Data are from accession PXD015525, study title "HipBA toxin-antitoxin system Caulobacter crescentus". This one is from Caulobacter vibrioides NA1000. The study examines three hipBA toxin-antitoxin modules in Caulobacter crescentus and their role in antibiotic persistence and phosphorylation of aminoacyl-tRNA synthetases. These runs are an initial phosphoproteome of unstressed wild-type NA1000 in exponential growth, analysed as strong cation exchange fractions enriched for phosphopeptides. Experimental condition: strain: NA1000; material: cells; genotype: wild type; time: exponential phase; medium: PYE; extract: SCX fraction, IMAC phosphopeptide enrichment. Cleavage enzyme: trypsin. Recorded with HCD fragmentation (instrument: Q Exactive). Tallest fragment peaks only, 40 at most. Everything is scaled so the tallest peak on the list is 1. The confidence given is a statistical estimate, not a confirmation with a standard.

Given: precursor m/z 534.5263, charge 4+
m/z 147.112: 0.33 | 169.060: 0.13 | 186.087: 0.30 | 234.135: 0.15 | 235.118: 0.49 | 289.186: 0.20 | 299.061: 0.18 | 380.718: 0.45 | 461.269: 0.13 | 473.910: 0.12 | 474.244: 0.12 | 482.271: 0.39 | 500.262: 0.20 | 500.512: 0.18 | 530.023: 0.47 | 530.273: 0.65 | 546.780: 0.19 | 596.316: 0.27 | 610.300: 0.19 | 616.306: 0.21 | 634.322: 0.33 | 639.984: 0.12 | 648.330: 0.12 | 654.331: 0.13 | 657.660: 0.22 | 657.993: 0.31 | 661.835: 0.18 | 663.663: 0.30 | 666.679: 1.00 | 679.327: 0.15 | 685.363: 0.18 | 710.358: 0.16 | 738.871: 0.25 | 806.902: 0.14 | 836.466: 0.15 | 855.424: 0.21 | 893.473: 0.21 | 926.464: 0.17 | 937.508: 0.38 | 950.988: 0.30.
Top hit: HPDDAEALRLAGESRLDAAK (0.90)
PTMs: none; Molecular formula: C89H147N29O32; Monoisotopic mass: 2134.0767 Da; Cleavages seen: 7 of 19; Source protein: MA superfamily peptidase (CCNA_01121, A0A0H3C5N3); Protein positions: 363-382; Taxon: Caulobacter vibrioides
Annotation: 147.112 is y1, 235.118 is b2, 289.186 is y3, 380.718 is y7(2+), 500.262 is y19(4+), 500.512 is y19(4+) 13C, 530.023 is parent-H2O(4+), 530.273 is parent-NH3(4+), 616.306 is b17(3+), 634.322 is y18(3+), 639.984 is b18(3+), 663.663 is b19(3+), 666.679 is y19(3+), 679.327 is b13-H2O(2+), 893.473 is y17(2+), 950.988 is y18(2+)